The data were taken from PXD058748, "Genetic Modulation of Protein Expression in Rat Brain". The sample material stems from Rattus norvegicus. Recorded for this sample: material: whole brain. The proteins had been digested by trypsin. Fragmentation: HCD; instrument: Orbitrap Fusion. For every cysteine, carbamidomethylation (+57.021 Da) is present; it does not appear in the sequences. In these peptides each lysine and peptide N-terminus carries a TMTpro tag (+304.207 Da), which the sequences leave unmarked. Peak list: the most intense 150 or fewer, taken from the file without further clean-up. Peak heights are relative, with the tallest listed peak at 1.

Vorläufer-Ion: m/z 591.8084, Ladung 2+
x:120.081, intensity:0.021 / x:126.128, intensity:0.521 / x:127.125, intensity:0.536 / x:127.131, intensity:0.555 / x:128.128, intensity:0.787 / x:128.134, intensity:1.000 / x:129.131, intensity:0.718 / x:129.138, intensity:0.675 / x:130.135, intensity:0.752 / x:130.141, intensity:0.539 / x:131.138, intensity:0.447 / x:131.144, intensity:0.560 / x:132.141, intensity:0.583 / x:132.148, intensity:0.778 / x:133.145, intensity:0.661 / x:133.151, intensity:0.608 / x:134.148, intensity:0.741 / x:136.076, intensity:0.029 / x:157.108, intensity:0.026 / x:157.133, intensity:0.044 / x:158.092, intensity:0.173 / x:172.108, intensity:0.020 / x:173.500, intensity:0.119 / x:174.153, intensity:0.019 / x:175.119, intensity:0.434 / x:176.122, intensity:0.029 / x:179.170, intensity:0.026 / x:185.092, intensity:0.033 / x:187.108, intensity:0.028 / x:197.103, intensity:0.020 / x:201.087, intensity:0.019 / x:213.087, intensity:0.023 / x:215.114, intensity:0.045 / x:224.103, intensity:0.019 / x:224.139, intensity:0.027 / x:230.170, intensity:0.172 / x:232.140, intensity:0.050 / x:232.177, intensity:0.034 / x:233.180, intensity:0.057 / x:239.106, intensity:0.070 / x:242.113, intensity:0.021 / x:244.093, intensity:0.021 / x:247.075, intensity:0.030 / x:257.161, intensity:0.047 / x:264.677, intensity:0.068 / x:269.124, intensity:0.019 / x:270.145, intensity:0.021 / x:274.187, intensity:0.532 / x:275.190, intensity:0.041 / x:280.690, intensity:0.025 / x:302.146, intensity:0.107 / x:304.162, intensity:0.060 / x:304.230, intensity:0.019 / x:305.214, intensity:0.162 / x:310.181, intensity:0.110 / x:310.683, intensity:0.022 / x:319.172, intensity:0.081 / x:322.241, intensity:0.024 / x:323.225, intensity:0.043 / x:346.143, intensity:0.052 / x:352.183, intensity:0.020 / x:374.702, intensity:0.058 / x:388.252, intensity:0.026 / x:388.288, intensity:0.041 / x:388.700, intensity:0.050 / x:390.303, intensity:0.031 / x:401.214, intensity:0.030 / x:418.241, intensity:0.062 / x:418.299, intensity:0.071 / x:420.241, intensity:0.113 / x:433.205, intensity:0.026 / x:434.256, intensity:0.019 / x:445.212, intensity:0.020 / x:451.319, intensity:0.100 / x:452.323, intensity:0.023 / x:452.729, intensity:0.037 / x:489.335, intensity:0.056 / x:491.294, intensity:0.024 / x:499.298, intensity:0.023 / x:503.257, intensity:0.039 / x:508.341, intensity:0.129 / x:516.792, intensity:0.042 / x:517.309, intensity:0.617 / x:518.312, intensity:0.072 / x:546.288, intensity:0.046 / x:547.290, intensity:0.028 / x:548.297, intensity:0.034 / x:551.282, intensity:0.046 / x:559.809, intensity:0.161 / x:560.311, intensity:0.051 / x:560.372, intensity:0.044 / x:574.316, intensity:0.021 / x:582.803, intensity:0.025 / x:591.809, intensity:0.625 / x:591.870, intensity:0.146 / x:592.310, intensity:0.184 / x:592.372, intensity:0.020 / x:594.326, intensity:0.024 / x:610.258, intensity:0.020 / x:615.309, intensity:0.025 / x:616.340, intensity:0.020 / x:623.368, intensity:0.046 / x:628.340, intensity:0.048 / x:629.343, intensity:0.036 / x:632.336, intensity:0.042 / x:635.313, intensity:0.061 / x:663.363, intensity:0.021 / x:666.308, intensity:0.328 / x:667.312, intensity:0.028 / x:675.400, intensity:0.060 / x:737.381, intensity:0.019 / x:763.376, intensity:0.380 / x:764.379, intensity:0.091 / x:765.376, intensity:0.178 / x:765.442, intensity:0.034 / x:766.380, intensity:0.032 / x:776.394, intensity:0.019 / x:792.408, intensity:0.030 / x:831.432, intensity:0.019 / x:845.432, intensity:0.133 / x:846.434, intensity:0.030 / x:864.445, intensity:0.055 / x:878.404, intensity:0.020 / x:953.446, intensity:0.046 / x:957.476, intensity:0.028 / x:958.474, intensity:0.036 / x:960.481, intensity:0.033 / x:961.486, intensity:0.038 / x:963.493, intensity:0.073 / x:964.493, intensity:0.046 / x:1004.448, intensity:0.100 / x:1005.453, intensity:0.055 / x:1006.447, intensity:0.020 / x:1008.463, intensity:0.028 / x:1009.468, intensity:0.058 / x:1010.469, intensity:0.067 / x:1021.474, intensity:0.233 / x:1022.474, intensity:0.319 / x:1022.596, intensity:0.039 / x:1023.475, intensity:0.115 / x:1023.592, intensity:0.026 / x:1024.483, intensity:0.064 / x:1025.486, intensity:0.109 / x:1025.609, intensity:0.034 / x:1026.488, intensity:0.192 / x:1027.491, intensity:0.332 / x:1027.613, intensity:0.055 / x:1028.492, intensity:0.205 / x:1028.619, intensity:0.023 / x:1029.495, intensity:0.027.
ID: DMDVVSGR
Probability correct: 0.99
Chemical formula: C42[13C]7H84N12[15N]2O17S | Share of listed intensity explained: 70% | Backbone bonds with an ion: 7 of 7 | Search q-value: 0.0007 | Protein match: Fibulin-5 (Fbln5, Q9WVH8) | Location: 352-359 | Protein's organism: Rattus norvegicus | Residues whose order the peaks leave open: none
What each peak is: 126.128: reporter ion, 127.125: reporter ion, 127.131: reporter ion, 128.128: reporter ion, 128.134: reporter ion, 129.131: reporter ion, 129.138: reporter ion, 130.135: reporter ion, 130.141: reporter ion, 131.138: reporter ion, 131.144: reporter ion, 132.141: reporter ion, 132.148: reporter ion, 133.145: reporter ion, 133.151: reporter ion, 134.148: reporter ion, 157.108: y1-H2O, 158.092: y1-NH3, 175.119: y1, 176.122: y1 13C, 215.114: y2-NH3, 232.140: y2, 302.146: y3-NH3, 305.214: whole tag, 319.172: y3, 346.143: int(MDV), 401.214: y4-NH3, 418.241: y4, 420.241: b1, 445.212: int(MDVV), 499.298: y5-H2O, 517.309: y5, 518.312: y5 13C, 551.282: b2, 582.803: precursor-H2O²⁺, 591.809: precursor²⁺, 592.310: precursor²⁺ 13C, 615.309: y6-NH3, 632.336: y6, 666.308: b3, 667.312: b3 13C, 737.381: a4, 763.376: y7, 764.379: y7 13C, 765.376: b4, 766.380: b4 13C, 864.445: b5